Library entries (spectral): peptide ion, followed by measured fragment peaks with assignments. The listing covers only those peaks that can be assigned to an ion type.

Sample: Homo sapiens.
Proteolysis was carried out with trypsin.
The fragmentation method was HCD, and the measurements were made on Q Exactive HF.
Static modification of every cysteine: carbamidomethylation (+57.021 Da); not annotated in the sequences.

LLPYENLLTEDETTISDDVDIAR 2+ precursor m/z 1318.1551
1679.773 / 100.0 = y15
890.419 / 89.7 = y8
1205.591 / 76.7 = y11
617.293 / 68.3 = PYENL internal
1792.841 / 60.8 = y16
390.165 / 59.9 = PYE internal
261.123 / 58.6 = PY internal
730.379 / 49.4 = b6
359.240 / 43.4 = y3
504.208 / 40.5 = PYEN internal
1449.668 / 40.3 = y13
175.119 / 39.5 = y1
233.129 / 37.3 = PY-CO internal
1334.649 / 36.8 = y12
1578.707 / 32.9 = y14
688.363 / 29.9 = y6
843.465 / 27.1 = b7
713.356 / 22.9 = b6-NH3
357.178 / 19.5 = ENL internal
702.378 / 19.3 = a6
573.335 / 19.2 = y5
Conf.: near certain